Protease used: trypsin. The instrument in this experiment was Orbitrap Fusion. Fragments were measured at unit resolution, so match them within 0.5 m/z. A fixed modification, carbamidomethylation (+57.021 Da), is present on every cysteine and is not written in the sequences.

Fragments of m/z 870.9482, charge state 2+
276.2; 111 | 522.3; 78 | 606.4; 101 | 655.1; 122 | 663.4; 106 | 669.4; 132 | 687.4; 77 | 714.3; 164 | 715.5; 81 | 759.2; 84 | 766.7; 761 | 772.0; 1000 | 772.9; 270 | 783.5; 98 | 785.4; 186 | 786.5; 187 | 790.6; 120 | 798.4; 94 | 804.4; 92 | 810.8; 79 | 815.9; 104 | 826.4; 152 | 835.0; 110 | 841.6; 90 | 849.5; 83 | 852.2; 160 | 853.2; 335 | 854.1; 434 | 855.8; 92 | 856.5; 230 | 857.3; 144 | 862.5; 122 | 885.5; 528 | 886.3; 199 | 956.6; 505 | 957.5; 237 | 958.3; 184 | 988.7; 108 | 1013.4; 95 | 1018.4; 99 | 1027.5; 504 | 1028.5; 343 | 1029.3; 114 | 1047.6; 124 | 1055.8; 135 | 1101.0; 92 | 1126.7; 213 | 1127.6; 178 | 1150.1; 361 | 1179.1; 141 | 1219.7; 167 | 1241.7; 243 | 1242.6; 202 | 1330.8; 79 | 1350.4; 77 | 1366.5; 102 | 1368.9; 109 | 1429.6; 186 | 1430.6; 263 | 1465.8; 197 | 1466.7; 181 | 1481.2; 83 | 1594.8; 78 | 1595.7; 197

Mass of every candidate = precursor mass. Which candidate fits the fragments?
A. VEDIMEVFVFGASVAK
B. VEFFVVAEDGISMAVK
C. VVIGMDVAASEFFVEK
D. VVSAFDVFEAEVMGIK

C = VVIGMDVAASEFFVEK. A count of matched b and y ions gives 2 for A, 1 for B, 18 for C and 3 for D.

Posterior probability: 0.99
Interpreted peaks: y14++ 772.0, y7 885.5, y8 956.6, y9 1027.5, y9 M+1 1028.5, y11 1241.7, y8 M+1 957.5, b9 856.5, y10 1126.7, y11 M+1 1242.6, y7 M+1 886.3, b14 1465.8, y13 1429.6, b8 785.4, b14 M+1 1466.7, y10 M+1 1127.6, b12 1219.7, b7 714.3, b9 M+1 857.3, y5 669.4, y2 276.2, y6 798.4, b7 M+1 715.5, y4 522.3, b15 1594.8